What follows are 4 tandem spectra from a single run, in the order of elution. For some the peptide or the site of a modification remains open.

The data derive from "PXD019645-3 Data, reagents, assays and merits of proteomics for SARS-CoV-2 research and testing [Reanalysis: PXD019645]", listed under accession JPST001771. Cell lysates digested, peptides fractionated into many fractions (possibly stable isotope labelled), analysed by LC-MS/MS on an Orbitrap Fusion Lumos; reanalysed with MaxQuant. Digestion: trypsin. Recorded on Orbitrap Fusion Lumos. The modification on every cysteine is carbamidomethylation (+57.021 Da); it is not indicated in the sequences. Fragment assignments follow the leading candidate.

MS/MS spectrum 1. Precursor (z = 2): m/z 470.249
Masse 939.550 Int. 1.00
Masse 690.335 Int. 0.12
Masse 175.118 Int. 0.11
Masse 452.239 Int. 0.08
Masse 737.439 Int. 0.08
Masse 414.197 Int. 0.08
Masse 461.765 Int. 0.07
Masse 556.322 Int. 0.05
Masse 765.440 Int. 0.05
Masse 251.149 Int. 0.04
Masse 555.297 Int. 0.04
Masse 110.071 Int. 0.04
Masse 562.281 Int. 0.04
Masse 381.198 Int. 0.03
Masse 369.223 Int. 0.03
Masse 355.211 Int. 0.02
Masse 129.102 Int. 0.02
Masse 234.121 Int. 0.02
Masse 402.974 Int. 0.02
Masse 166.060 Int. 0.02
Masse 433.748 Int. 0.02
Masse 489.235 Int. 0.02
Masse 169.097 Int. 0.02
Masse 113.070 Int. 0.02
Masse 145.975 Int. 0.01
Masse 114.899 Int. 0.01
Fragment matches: no ion series assigned
Assignment: unknown

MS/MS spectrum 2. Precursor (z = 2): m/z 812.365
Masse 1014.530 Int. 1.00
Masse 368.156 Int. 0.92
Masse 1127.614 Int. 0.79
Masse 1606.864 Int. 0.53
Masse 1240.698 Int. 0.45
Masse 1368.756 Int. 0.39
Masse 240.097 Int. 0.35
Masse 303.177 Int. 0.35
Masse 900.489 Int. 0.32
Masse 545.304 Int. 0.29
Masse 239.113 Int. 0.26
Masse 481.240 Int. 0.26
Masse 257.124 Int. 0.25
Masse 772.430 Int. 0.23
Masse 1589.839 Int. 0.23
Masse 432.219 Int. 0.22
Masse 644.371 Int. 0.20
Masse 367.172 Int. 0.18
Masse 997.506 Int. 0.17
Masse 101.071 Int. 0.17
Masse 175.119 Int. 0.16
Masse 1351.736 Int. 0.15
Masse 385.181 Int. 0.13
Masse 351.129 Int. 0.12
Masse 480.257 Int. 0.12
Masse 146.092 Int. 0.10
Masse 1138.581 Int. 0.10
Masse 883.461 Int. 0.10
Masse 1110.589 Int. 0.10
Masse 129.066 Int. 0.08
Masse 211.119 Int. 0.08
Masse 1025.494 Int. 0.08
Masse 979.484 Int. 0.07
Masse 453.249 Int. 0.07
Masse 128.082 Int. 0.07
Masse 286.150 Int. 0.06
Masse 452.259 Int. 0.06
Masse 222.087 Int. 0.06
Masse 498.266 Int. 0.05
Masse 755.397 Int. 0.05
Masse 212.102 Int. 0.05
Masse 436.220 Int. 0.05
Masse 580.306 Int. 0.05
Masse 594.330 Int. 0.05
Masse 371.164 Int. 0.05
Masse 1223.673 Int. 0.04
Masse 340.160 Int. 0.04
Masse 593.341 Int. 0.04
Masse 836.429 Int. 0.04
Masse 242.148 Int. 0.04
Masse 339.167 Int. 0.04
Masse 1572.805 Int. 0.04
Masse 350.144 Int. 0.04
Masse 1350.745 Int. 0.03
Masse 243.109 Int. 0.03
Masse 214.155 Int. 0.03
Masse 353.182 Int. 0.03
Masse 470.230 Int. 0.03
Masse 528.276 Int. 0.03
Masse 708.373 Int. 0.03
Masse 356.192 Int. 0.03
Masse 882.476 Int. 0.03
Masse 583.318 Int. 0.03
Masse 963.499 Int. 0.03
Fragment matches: no ion series assigned
Assignment: no reliable match

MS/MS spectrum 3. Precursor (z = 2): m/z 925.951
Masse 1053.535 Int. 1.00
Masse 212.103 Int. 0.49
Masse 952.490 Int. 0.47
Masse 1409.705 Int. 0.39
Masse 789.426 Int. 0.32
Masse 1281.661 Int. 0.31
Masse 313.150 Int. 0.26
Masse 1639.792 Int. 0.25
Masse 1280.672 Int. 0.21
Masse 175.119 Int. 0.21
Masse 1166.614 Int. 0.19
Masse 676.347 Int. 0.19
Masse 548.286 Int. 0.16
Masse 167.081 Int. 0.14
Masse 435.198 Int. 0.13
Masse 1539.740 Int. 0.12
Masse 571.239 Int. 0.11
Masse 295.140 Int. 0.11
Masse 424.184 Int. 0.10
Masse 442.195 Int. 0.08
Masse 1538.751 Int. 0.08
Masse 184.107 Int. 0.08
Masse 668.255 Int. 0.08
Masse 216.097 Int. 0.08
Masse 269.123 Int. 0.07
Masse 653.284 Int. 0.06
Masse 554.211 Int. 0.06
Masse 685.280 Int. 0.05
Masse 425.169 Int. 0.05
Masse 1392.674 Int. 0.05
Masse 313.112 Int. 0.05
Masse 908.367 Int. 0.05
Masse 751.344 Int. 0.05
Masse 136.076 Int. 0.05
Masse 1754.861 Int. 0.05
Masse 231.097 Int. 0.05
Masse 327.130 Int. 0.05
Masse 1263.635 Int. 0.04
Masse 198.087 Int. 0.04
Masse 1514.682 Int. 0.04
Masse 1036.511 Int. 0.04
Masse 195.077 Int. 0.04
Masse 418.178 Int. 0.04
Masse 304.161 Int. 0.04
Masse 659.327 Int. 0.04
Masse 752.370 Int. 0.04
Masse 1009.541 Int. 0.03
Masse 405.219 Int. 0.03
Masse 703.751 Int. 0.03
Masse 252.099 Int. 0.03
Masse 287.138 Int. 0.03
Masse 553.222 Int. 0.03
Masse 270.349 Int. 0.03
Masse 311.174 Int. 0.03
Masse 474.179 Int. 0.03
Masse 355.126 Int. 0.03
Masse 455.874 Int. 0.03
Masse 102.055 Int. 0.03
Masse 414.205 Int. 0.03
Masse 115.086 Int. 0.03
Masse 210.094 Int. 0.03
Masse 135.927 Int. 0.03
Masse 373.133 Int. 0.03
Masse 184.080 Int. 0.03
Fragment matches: no ion series assigned
Assignment: unknown

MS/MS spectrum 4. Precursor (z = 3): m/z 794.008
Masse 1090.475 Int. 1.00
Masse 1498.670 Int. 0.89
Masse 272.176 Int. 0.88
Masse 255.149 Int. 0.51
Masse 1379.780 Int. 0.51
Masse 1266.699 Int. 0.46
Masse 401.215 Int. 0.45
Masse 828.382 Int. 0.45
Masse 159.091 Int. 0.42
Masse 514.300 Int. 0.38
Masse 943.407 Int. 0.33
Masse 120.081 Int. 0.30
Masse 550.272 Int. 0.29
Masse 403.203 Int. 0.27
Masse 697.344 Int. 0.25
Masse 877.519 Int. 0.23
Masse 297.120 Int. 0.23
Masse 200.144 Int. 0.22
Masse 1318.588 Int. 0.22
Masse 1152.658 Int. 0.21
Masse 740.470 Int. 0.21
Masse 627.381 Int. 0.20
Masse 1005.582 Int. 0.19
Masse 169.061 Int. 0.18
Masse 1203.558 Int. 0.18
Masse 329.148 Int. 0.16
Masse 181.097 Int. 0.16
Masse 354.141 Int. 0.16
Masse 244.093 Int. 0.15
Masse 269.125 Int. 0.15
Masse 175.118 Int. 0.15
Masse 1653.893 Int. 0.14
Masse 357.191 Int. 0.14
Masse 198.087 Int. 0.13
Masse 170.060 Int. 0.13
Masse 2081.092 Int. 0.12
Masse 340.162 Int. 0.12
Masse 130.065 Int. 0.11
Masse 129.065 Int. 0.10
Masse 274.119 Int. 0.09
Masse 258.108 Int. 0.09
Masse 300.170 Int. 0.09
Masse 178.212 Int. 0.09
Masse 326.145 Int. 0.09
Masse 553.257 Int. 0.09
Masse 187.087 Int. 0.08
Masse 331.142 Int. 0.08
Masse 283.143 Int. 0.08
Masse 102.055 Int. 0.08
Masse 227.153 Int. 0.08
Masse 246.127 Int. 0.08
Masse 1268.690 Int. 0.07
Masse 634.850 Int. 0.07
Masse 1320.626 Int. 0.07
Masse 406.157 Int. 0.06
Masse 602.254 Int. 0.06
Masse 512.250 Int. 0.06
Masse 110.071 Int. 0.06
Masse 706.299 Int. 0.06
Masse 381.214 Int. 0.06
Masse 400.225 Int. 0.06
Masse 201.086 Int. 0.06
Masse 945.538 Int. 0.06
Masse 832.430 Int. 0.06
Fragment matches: no ion series assigned
Assignment: not identified
Seems to contain ions of: WLGAEAVCIINFQHLILPER [z=3] - 175.12 (y1), 300.17 (b2), 357.19 (b3), 401.22 (y3), 514.30 (y4), 627.38 (y5), 740.47 (y6), 1005.58 (y8), 1152.66 (y9), 1266.70 (y10), 1379.78 (y11)